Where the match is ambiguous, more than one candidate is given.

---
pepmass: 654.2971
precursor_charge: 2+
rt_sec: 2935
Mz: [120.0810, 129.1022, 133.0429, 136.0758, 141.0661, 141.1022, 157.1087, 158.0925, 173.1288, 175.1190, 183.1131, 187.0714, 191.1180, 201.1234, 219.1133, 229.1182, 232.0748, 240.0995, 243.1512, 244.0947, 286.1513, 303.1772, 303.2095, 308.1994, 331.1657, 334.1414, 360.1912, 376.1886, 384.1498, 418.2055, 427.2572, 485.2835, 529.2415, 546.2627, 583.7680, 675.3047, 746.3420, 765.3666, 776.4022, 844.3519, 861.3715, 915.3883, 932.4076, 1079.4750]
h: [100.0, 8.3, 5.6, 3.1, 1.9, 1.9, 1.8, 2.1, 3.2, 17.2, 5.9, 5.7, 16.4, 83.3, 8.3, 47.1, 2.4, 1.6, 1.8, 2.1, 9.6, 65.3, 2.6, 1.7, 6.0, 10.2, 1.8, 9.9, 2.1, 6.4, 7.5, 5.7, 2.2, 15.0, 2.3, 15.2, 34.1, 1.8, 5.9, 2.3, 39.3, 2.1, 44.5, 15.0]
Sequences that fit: {"DLFADAEQDQR": "near certain"}
Elemental formula: C54H82N16O22; Observed mass: 1306.580 Da
Fragment assignments: 120.08 immonium F, 201.12 a2, 303.18 y2, 229.12 b2, 932.41 y8, 861.37 y7, 746.34 y6, 175.12 y1, 191.12 int. FA-28, 675.30 y5, 546.26 y4, 1079.48 y9, 334.14 int. FAD, 376.19 b3, 286.15 y2-17, 219.11 int. FA, 418.21 y3, 187.07 int. AD, 529.24 y4-17, 244.09 int. QD, 915.39 y8-17, 158.09 y1-17, 157.11 y1-18

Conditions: Organism of origin: Arabidopsis thaliana. Experimental condition: material: seedlings; time: 10 days growth; medium: liquid half-strength Murashige and Skoog with 1% sucrose; extract: microsomal fraction, anti-GFP immunoprecipitation. Proteolysis: trypsin. Spectra were recorded on Q Exactive HF using HCD fragmentation.